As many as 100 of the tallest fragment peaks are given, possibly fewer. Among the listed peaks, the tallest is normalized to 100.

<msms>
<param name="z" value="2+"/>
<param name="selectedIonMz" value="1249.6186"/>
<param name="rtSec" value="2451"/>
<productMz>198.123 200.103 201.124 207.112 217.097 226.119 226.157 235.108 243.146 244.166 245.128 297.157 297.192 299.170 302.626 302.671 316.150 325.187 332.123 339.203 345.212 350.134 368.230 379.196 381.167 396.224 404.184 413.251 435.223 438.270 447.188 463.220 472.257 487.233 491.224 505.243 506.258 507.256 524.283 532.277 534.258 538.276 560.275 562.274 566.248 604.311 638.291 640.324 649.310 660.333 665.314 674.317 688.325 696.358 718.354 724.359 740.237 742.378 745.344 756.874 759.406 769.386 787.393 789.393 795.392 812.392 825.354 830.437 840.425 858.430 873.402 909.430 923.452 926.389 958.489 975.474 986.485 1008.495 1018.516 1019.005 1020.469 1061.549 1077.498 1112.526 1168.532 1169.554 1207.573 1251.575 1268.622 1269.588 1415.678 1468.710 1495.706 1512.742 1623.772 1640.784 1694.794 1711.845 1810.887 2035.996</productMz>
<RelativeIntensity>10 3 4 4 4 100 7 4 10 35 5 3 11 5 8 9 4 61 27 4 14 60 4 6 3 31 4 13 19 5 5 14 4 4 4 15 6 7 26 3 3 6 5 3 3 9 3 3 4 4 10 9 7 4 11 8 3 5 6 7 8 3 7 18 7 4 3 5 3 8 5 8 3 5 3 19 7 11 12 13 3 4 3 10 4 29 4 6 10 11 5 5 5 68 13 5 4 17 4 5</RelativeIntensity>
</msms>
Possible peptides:
1. FSDLPQVAQPFVGHWANVC[+57.0215]TPK (99%)
PTMs: carbamidomethylation on C19; Elemental formula: C115H168N30O31S; Mass error: +0.6 ppm; Bond coverage: 19 of 21; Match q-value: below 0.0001; Protein: phosphoenolpyruvate carboxykinase (GTP) (EmuJ_000292700, A0A068Y041); Stretches of unproven order: F1-S2, P21-K22
Interpreted peaks: 198.123 is int PQ-CO | 200.103 is int AQ | 207.112 is a2 | 217.097 is b2-H2O | 226.119 is int PQ | 226.157 is y2-H2O | 235.108 is b2 | 244.166 is y2 | 245.128 is int PF | 297.157 is int AQP | 299.170 is int QVA | 316.150 is int SDL | 325.187 is int PQV | 332.123 is b3-H2O | 339.203 is int LPQ | 345.212 is y3 | 350.134 is b3 | 381.167 is int GHW | 396.224 is int PQVA | 435.223 is a4 | 438.270 is int LPQV | 463.220 is b4 | 472.257 is int QPFV | 487.233 is y4-H2O | 505.243 is y4 | 524.283 is int PQVAQ | 532.277 is a5 | 538.276 is int PFVGH | 560.275 is b5 | 604.311 is y5 | 660.333 is a6 | 688.325 is b6 | 718.354 is y6 | 724.359 is int PFVGHW | 756.874 is y13 2+ | 759.406 is a7 | 769.386 is b7-H2O | 787.393 is b7 | 789.393 is y7 | 812.392 is y14-NH3 2+ | 830.437 is a8 | 840.425 is b8-H2O | 858.430 is b8 | 975.474 is y8 | 986.485 is b9 | 1018.516 is y18 2+ | 1077.498 is b19 2+ | 1112.526 is y9 | 1169.554 is y10 | 1251.575 is y11-NH3 | 1268.622 is y11 | 1415.678 is y12 | 1495.706 is y13-NH3 | 1512.742 is y13 | 1623.772 is y14-NH3 | 1640.784 is y14 | 1694.794 is y15-NH3 | 1711.845 is y15 | 1810.887 is y16 | 2035.996 is y18

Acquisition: The specimen is from Echinococcus multilocularis. Sample conditions: material: metacestode vesicle tissue; method: nanoLC C18, Q Exactive, data-dependent label-free. Peptides were generated by digestion with trypsin. The method of fragmentation was HCD.